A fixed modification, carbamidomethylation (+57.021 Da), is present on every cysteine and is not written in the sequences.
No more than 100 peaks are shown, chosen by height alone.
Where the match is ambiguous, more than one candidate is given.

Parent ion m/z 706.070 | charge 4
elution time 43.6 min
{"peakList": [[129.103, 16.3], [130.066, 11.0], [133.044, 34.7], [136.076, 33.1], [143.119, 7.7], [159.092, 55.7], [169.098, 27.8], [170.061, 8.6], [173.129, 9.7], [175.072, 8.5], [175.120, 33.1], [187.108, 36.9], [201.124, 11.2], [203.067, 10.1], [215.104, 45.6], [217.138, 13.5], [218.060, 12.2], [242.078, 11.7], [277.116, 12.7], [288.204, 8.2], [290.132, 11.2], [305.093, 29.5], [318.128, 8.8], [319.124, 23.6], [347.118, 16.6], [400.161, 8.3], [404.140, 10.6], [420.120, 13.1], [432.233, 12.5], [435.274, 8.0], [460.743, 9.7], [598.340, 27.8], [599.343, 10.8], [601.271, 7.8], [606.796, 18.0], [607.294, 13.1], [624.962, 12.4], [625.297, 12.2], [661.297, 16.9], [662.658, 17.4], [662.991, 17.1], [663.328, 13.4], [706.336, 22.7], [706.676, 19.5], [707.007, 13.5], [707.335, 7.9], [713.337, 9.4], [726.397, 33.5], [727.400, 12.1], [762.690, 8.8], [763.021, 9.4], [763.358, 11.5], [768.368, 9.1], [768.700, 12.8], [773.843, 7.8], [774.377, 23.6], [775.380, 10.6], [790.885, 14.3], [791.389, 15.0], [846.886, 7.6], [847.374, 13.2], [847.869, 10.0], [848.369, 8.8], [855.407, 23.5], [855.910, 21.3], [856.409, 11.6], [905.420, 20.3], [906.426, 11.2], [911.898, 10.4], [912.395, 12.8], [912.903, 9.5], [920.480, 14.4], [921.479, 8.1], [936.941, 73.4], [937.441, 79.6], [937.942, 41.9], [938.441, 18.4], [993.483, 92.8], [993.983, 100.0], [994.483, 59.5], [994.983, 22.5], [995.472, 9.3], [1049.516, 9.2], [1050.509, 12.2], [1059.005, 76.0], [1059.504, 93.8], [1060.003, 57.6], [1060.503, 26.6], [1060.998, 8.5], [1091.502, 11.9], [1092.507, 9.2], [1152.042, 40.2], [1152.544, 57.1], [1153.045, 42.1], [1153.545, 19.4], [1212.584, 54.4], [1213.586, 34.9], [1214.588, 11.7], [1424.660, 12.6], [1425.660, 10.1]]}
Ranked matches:
- VDSGCWMLYERPN(deam)YQ(deam)GHQYFLR (very high, 98%)
Mods: deamidation on N13 and deamidation on Q15
Backbone bonds with an ion: 17 of 21
Order not shown by the fragments: V1-D2, S3-C5, P12-N13
Fragment assignments: 133.044 (immonium C(cam)) | 136.076 (immonium Y) | 159.092 (immonium W) | 175.072 (DS-CO internal) | 175.120 (y1) | 187.108 (a2) | 203.067 (DS internal) | 215.104 (b2) | 218.060 (GC internal) | 288.204 (y2) | 290.132 (WM-CO internal) | 305.093 (SGC internal) | 318.128 (WM internal) | 319.124 (CW-CO internal) | 347.118 (CW internal) | 404.140 (GCW internal) | 420.120 (DSGC internal) | 432.233 (y6++) | 435.274 (y3) | 460.743 (y7++) | 598.340 (y4) | 599.343 (y4 13C) | 606.796 (y9++) | 607.294 (y9++ 13C) | 624.962 (y14+++) | 625.297 (y14+++ 13C) | 662.658 (y15+++) | 662.991 (y15+++ 13C) | 663.328 (y15+++ 13C2) | 726.397 (y5) | 727.400 (y5 13C) | 768.368 (y17+++) | 768.700 (y17+++ 13C) | 790.885 (y12++) | 791.389 (y12++ 13C) | 855.407 (y13++) | 855.910 (y13++ 13C) | 856.409 (y13++ 13C2) | 920.480 (y7) | 921.479 (y7 13C) | 936.941 (y14++) | 937.441 (y14++ 13C) | 937.942 (y14++ 13C2) | 938.441 (y14++ 13C3) | 993.483 (y15++) | 993.983 (y15++ 13C) | 994.483 (y15++ 13C2) | 994.983 (y15++ 13C3) | 1049.516 (y8) | 1059.005 (y16++) | 1059.504 (y16++ 13C) | 1060.003 (y16++ 13C2) | 1060.503 (y16++ 13C3) | 1152.042 (y17++) | 1152.544 (y17++ 13C) | 1153.045 (y17++ 13C2) | 1153.545 (y17++ 13C3) | 1212.584 (y9) | 1213.586 (y9 13C) | 1214.588 (y9 13C2) | 1424.660 (y11) | 1425.660 (y11 13C)

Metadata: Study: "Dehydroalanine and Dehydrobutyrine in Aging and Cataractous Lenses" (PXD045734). Sample species: Homo sapiens. Conditions of this sample: material: lens fiber cells; extract: urea-insoluble fraction; lens region: inner nucleus. Digested with trypsin. The instrument in this experiment was Q Exactive; ions were fragmented by HCD.